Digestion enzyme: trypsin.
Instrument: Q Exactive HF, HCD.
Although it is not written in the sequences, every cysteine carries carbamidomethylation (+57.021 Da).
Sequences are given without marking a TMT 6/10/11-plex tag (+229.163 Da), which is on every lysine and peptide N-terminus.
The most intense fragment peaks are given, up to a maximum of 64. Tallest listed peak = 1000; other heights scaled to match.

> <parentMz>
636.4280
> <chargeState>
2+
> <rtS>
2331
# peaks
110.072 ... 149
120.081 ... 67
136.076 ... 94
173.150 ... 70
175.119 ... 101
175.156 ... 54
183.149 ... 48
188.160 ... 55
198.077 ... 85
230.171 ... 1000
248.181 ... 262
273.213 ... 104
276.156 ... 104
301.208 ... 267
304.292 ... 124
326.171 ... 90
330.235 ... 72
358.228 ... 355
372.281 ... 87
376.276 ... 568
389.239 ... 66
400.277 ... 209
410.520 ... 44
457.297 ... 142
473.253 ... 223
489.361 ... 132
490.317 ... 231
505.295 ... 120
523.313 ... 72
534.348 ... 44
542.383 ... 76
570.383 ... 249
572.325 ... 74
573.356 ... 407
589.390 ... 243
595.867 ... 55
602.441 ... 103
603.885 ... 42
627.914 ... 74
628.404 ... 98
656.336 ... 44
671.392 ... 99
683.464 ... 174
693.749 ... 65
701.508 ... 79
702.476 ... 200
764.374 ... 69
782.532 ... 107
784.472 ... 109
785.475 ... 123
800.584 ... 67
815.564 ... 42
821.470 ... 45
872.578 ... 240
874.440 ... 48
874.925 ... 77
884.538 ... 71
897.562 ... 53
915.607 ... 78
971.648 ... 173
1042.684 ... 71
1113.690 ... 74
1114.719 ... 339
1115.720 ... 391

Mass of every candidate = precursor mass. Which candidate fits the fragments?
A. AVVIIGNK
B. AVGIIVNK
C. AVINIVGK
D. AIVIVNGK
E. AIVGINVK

AVGIIVNK, labeled B.

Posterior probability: 0.99
Peak assignments: 230.171 whole tag; 273.213 a(1); 301.208 b(1); 372.281 a(2); 376.276 y(1); 400.277 b(2); 457.297 b(3); 490.317 y(2); 570.383 b(4); 589.390 y(3); 627.914 prec-NH3++; 683.464 b(5); 702.476 y(4); 782.532 b(6); 815.564 y(5); 872.578 y(6); 971.648 y(7)